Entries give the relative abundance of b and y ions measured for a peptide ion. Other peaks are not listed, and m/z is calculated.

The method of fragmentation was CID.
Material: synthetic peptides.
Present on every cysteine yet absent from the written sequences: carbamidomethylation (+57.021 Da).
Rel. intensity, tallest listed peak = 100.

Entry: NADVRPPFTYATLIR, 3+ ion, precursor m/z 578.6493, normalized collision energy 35
175.119 1 y1
186.087 4 b2
201.147 1 y3++
251.671 1 y4++
278.646 1 b5++
287.190 1 y5++
288.203 2 y2
301.114 2 b3
327.172 1 b6++
368.721 2 y6++
375.698 1 b7++
400.183 3 b4
401.287 3 y3
419.245 2 y7++
449.233 2 b8++
492.779 1 y8++
499.756 3 b9++
502.335 7 y4
541.306 1 y9++
556.284 4 b5
573.372 5 y5
581.288 1 b10++
589.832 5 y10++
616.807 5 b11++
653.337 1 b6
667.883 21 y11++
717.417 25 y12++
723.872 1 b13++
736.435 4 y6
750.389 1 b7
774.930 100 y13++
780.414 1 b14++
837.483 2 y7
897.458 2 b8
984.551 1 y8
998.505 1 b9
1081.604 1 y9
1161.569 1 b10
1178.657 1 y10
1232.606 1 b11
1334.758 1 y11

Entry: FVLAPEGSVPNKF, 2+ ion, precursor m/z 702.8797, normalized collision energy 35
247.144 13 b2
294.181 4 y2
346.192 1 y6++
360.228 17 b3
408.224 2 y3
431.265 21 b4
439.224 1 y8++
487.751 17 y9++
505.277 100 y4
523.269 5 y10++
528.318 2 b5
579.811 23 y11++
604.345 4 y5
620.340 3 b12++
629.346 1 y12++
657.361 4 b6
691.377 1 y6
714.382 1 b7
748.399 6 y7
801.414 5 b8
877.441 1 y8
900.483 83 b9
974.494 98 y9
997.535 1 b10
1045.531 29 y10
1111.578 5 b11
1158.615 21 y11
1239.673 1 b12
1257.684 1 y12

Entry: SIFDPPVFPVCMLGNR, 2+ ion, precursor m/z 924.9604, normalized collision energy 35
346.183 2 y3
459.267 1 y4
463.219 1 b4
560.271 1 b5
645.328 1 y11++
657.324 1 b6
693.855 100 y12++
750.339 4 y6
751.368 6 y13++
756.393 8 b7
849.407 5 y7
881.444 6 y15++
903.461 13 b8
946.460 16 y8
1093.528 14 y9
1099.582 1 b10
1192.597 1 y10
1289.649 5 y11
1386.702 6 y12
1390.653 1 b12
1501.729 1 y13
1560.759 1 b14

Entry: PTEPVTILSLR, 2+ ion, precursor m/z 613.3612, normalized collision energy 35
175.119 1 y1
199.108 4 b2
288.203 3 y2
301.205 1 y5++
328.150 19 b3
351.729 1 y6++
375.235 7 y3
401.263 1 y7++
425.203 2 b4
449.790 8 y8++
488.319 10 y4
514.311 6 y9++
524.271 6 b5
601.403 8 y5
625.319 1 b6
702.451 10 y6
738.403 4 b7
801.519 3 y7
851.487 3 b8
898.572 100 y8
938.519 2 b9
1027.615 22 y9
1051.603 2 b10
1128.662 6 y10

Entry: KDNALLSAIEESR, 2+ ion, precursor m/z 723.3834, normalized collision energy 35
244.129 6 b2
262.151 16 y2
328.192 1 b6++
358.172 2 b3
391.194 9 y3
396.198 1 y7++
407.227 1 b8++
429.209 4 b4
509.282 1 y9++
520.236 14 y4
528.290 1 b10++
542.293 14 b5
592.812 1 b11++
633.320 20 y5
636.328 1 b12++
655.377 25 b6
659.336 1 y12++
704.357 27 y6
742.409 5 b7
791.389 100 y7
813.446 8 b8
904.473 98 y8
926.531 9 b9
1017.557 44 y9
1055.573 8 b10
1088.595 13 y10
1184.616 14 b11
1202.638 21 y11
1271.648 2 b12
1317.664 31 y12

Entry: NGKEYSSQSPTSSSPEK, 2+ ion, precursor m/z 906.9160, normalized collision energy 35
276.155 1 y2
300.167 4 b3
373.208 29 y3
429.209 25 b4
447.701 1 b8++
460.222 19 y9++
460.240 19 y4
491.217 1 b9++
524.251 1 y10++
539.744 1 b10++
547.272 17 y5
590.267 1 b11++
592.273 25 b5
611.283 1 y12++
633.784 1 b12++
634.304 19 y6
677.299 1 b13++
679.305 14 b6
692.815 1 y13++
720.815 1 b14++
735.352 6 y7
757.336 1 y14++
766.337 12 b7
769.342 1 b15++
821.384 57 y15++
832.405 96 y8
833.863 31 b16++
849.894 29 y16++
894.395 19 b8
919.437 86 y9
981.427 29 b9
1047.495 23 y10
1078.480 1 b10
1134.527 69 y11
1179.528 8 b11
1221.559 100 y12
1266.560 7 b12
1353.592 10 b13
1384.623 81 y13
1440.624 23 b14
1513.665 54 y14
1641.760 1 y15
1666.719 4 b16

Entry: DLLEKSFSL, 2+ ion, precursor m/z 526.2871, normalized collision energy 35
219.134 21 y2
229.118 46 b2
291.168 2 y5++
300.174 5 b5++
342.202 27 b3
366.202 8 y3
412.232 34 y7++
417.224 4 b7++
453.234 19 y4
460.740 58 b8++
471.245 39 b4
581.329 45 y5
599.340 8 b5
686.372 9 b6
710.372 86 y6
823.456 100 y7
833.440 27 b7
920.472 40 b8

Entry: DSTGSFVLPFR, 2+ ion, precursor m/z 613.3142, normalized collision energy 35
175.119 1 y1
203.066 1 b2
304.114 1 b3
316.200 1 y5++
322.187 1 y2
361.135 2 b4
389.734 1 y6++
419.240 100 y3
433.250 1 y7++
448.167 7 b5
461.761 1 y8++
512.285 14 y9++
532.324 66 y4
555.801 1 y10++
595.236 64 b6
631.393 36 y5
694.304 28 b7
778.461 24 y6
807.388 51 b8
865.493 9 y7
904.441 2 b9
922.515 12 y8
1023.562 2 y9
1051.510 2 b10
1110.594 1 y10

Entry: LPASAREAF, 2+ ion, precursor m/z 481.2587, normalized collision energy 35
166.086 3 y1
211.144 6 b2
237.123 1 y2
261.637 1 y4++
282.181 3 b3
297.156 1 y5++
298.679 1 b6++
340.672 1 y6++
363.201 1 b7++
366.166 1 y3
369.213 1 b4
376.190 2 y7++
398.719 11 b8++
424.717 100 y8++
440.250 1 b5
522.267 2 y4
593.304 4 y5
596.352 1 b6
680.336 12 y6
725.394 1 b7
751.373 24 y7
796.431 5 b8
848.426 6 y8

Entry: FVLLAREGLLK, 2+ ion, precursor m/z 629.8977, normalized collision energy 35
247.144 42 b2
260.197 14 y2
280.176 1 y5++
350.729 1 b6++
358.227 1 y6++
360.228 27 b3
373.281 4 y3
393.745 1 y7++
415.250 1 b7++
430.302 25 y4
443.761 2 b8++
450.287 14 y8++
473.312 5 b4
500.303 3 b9++
506.829 100 y9++
544.349 3 b5
556.364 21 y10++
556.845 21 b10++
559.345 10 y5
700.450 12 b6
715.446 25 y6
786.483 73 y7
829.493 27 b7
886.515 14 b8
899.567 64 y8
999.599 71 b9
1012.651 82 y9
1111.720 2 y10
1112.683 91 b10

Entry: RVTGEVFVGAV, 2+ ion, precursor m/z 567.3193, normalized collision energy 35
189.123 1 y2
246.145 6 y3
256.177 1 b2
272.148 1 b5++
321.682 1 b6++
345.213 6 y4
357.224 1 b3
395.216 1 b7++
414.246 1 b4
444.751 8 b8++
473.261 33 b9++
492.282 7 y5
508.780 100 b10++
543.289 6 b5
591.350 2 y6
642.357 7 b6
720.393 1 y7
777.414 1 y8
789.425 10 b7
878.462 1 y9
888.494 24 b8
945.515 7 b9
1016.552 4 b10

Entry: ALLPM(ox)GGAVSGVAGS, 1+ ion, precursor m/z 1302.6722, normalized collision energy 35
395.265 1 b4
477.230 1 y6
542.301 1 b5
576.299 1 y7
599.322 1 b6
647.336 1 y8
656.344 1 b7
704.357 1 y9
727.381 6 b8
761.379 3 y10
826.449 21 b9
908.414 1 y11
913.481 8 b10
970.503 6 b11
1005.467 100 y12
1069.571 48 b12
1118.551 18 y13
1140.608 38 b13
1197.630 21 b14
1231.635 1 y14

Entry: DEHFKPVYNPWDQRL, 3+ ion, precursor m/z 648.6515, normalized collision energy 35
208.634 1 y3++
245.077 1 b2
266.148 1 y4++
288.203 2 y2
329.153 1 b5++
359.188 2 y5++
377.680 1 b6++
382.136 8 b3
407.714 43 y6++
416.262 68 y3
427.214 5 b7++
464.735 9 y7++
508.745 32 b8++
529.204 10 b4
531.289 19 y4
546.267 3 y8++
565.767 9 b9++
595.801 3 y9++
614.293 8 b10++
644.328 1 y10++
657.299 2 b5
707.333 9 b11++
708.375 21 y11++
717.368 19 y5
754.352 3 b6
764.846 95 b12++
781.909 21 y12++
814.421 100 y6
828.876 2 b13++
850.439 11 y13++
853.420 7 b7
914.960 1 y14++
928.464 9 y7
1016.484 10 b8
1091.527 2 y8
1130.526 17 b9
1190.595 1 y9
1287.648 1 y10